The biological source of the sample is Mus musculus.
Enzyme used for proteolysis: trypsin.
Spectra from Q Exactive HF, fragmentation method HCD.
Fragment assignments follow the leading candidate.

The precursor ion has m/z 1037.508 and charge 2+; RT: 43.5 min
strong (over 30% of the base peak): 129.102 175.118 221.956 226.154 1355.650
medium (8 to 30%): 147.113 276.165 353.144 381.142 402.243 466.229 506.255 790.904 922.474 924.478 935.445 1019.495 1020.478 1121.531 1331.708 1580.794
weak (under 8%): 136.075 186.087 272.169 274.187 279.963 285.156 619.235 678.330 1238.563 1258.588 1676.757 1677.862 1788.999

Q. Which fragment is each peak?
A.
226.154  internal-PK
1355.650  y12
175.118  y1
506.255  y4
1580.794  y14
276.165  y2
924.478  y17^2+
353.144  a4
381.142  b4
790.904  y14^2+
935.445  y8
1121.531  y10
678.330  y12^2+
1258.588  y11

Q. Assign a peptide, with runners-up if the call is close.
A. (pyro)-QDGPLPKPHSVSLNDTETR (0.99)